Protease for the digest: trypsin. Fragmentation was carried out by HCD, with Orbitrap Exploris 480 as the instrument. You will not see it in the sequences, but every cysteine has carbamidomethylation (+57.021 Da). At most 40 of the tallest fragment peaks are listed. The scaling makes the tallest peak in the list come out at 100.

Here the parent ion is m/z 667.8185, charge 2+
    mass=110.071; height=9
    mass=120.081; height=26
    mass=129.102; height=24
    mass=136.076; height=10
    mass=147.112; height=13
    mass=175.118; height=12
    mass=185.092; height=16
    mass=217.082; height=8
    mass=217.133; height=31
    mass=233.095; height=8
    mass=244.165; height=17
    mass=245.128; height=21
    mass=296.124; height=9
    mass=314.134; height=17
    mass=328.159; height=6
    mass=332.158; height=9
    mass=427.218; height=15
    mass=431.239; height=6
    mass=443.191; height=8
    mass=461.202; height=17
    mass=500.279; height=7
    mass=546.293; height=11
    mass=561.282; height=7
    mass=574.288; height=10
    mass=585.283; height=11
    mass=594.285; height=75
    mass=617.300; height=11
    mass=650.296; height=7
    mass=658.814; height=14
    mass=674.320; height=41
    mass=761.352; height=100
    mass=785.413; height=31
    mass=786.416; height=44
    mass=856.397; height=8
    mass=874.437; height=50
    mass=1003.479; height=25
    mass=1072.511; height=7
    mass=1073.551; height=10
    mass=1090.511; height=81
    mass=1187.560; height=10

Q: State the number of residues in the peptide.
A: Residue count: 12.

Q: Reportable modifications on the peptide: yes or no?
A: No modification to report.

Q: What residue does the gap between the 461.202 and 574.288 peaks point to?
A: Measured gap 113.086 versus residue mass 113.084: a match to leucine or isoleucine (L/I).

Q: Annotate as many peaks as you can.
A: 120.081 is immonium F | 175.118 is y1 | 185.092 is int(PS) | 217.082 is int(SE) | 217.133 is a2 | 245.128 is b2 | 296.124 is int(PSE-H2O) | 314.134 is int(PSE) | 332.158 is b3 | 427.218 is int(PSEL) | 431.239 is y3 | 443.191 is b4-H2O | 461.202 is b4 | 546.293 is a5 | 574.288 is b5 | 585.283 is y11-H2O^2 | 594.285 is y11^2 | 617.300 is y5 | 658.814 is p-H2O^2 | 674.320 is y6 | 761.352 is y7 | 874.437 is y8 | 1003.479 is y9 | 1090.511 is y10 | 1187.560 is y11

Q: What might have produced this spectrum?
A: FPSELSGGEQQR, 99%

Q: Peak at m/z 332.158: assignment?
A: m/z 332.158 is due to b3, that is, the first 3 residues (FPS), charge 1+.

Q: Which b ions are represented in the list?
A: b2, b3, b4 and b5.

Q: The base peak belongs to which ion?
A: m/z 761.352 is identified as y7, representing the last 7 residues (SGGEQQR), charge 1+.